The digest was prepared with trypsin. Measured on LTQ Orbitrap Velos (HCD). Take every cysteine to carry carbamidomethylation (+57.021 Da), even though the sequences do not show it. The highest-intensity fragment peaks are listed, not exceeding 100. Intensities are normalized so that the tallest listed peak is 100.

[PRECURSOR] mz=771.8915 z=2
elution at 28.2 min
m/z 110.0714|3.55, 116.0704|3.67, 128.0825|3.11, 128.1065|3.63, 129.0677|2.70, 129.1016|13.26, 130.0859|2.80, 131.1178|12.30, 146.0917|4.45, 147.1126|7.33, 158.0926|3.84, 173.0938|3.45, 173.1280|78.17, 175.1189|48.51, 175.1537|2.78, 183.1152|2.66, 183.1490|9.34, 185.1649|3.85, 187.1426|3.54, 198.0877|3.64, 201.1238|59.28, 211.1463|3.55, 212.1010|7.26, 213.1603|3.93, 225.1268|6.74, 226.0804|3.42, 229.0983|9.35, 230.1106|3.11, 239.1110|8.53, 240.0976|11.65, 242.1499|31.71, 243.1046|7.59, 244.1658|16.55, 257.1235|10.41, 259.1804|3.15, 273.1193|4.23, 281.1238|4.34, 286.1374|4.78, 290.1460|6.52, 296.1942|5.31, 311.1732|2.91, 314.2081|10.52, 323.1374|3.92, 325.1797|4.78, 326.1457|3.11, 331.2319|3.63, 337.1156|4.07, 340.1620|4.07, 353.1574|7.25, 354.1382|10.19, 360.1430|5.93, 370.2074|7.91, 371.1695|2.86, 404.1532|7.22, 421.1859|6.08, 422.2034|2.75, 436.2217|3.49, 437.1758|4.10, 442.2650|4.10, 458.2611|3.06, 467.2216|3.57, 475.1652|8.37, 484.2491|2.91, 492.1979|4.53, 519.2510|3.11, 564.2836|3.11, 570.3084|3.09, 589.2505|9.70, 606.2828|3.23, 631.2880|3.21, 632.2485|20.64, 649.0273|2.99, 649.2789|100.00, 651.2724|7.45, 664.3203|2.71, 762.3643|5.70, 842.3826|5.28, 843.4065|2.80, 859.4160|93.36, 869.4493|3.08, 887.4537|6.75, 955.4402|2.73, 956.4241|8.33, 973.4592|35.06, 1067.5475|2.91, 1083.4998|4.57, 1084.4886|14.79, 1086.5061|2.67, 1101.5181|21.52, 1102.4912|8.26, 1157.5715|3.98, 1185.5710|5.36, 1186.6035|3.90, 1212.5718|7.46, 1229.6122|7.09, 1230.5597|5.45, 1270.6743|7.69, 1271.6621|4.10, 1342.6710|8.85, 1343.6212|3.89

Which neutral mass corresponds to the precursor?
It is 1541.768 Da, since (m/z − 1.00728) × 2 gives that value.

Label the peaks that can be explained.
y1-NH3 = 158.0926, a2 = 173.1280, y1 = 175.1189, b2-H2O = 183.1152, internal-PI-CO = 183.1490, internal-VL-CO = 185.1649, b2 = 201.1238, internal-PI = 211.1463, internal-NP = 212.1010, internal-VL = 213.1603, internal-PM = 229.0983, internal-LQ = 242.1499, internal-QQ = 257.1235, y2-NH3 = 273.1193, y2 = 290.1460, b3-H2O = 296.1942, b3 = 314.2081, internal-QNP = 340.1620, internal-PMM = 360.1430, internal-LQQ = 370.2074, internal-QQN = 371.1695, y3 = 421.1859, b4 = 442.2650, internal-PMMD = 475.1652, internal-LQQN = 484.2491, y10-H2O²⁺ = 606.2828, y5-NH3 = 632.2485, y5 = 649.2789, y6 = 762.3643, y7-NH3 = 842.3826, y7 = 859.4160, y8-H2O = 955.4402, y8-NH3 = 956.4241, y8 = 973.4592, y9-H2O = 1083.4998, y9-NH3 = 1084.4886, y9 = 1101.5181, y11 = 1342.6710

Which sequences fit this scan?
TVLQQNPIPMMDR - very high, 99%

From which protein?
Rod cGMP-specific 3',5'-cyclic phosphodiesterase subunit alpha (Pde6a, P27664), residues 751 to 763.

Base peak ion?
The peak at m/z 649.2789 is assigned to y5, which represents the last 5 residues (PMMDR), charge 1+.

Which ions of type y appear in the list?
y1, y2, y3, y5, y6, y7, y8, y9 and y11.